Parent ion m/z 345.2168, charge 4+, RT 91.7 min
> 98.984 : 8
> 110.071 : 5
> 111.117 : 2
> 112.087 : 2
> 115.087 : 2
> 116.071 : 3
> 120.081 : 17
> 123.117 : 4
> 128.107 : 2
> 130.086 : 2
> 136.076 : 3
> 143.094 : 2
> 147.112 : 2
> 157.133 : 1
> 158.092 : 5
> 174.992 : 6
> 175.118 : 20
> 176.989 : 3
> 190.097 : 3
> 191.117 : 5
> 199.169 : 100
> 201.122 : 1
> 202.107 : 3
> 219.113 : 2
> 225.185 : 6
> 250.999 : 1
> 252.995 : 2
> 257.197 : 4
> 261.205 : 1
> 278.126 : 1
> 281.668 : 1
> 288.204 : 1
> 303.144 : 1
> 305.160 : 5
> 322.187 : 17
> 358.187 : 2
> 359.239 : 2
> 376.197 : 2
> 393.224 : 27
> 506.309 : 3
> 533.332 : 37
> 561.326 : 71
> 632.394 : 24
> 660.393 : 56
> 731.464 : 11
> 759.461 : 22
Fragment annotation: y1+ 175.118; y2+ 322.187; y3+ 393.224; y4+ 506.309; b5+ 561.326; b6+ 660.393; b7+ 759.461; y1-NH3+ 158.092; y2-NH3+ 305.160; y3-NH3+ 376.197; a5+ 533.332; a6+ 632.394; a7+ 731.464; internal-AF-CO 191.117; internal-AF 219.113; imm(H) 110.071; imm(R-NH3) 112.087; imm(F) 120.081
Interpretation: LRGPHVVLLAFR
Assignment confidence: 99%
Other contenders: none in contention
Mods: none | Calculated monoisotopic mass: 1376.8405 Da | Precursor mass error: -1.7 ppm | Intensity explained: 66% | Backbone bonds with an ion: 7 of 11 | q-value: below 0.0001 | Protein: 40S ribosomal protein S7 (G4VDK2) | Protein positions: 93-104 | Protein's organism: Schistosoma mansoni

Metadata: Sample species: Schistosoma mansoni. The sample: material: male posterior third (back end); time: adult, 45 days after mouse infection; sex: male. Enzymatic digestion was performed using trypsin.